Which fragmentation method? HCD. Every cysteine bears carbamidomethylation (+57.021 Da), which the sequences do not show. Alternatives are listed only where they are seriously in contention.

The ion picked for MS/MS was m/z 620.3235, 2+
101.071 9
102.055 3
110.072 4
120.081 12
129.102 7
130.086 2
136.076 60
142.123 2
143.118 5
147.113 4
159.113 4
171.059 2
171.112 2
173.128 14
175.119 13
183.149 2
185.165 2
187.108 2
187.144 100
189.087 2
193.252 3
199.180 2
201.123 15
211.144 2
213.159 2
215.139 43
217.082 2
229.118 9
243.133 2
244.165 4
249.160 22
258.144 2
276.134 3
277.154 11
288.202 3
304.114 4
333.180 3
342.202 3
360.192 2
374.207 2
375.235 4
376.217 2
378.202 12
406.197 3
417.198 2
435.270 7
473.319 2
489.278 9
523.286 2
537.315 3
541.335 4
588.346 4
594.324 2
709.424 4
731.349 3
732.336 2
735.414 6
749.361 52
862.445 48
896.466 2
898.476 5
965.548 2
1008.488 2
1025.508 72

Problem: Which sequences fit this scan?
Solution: TLYLQ[Deamidated]MNSLR
Estimated confidence: good

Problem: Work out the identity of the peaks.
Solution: a2 (187.144), y8 (1025.508), Imm-Y (136.076), y6 (749.361), y7 (862.445), b2 (215.139), int LY-CO (249.160), int SL (201.123), int SL-CO (173.128), y1 (175.119), b3 (378.202), int LY (277.154), y4 (489.278), y3 (375.235), y2 (288.202), y6-H2O (731.349), int YLQ[Deamidated] (406.197), y6-NH3 (732.336), int LQ[Deamidated] (243.133), y8-NH3 (1008.488), b3-H2O (360.192)

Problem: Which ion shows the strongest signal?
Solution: Identity of m/z 187.144: a2 - the first 2 residues (TL), charge 1+, minus CO.

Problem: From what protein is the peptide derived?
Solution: Immunoglobulin heavy variable 3-30-5 (IGHV3-30-5, P0DP03), residues 97 to 106 (not unique: other genes encoding it, 7).

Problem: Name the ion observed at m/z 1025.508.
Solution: You are looking at y8 at m/z 1025.508, which corresponds to the last 8 residues (YLQMNSLR), charge 1+.

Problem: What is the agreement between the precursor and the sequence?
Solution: The m/z calculates to 620.3237, so the error is -0.4 ppm.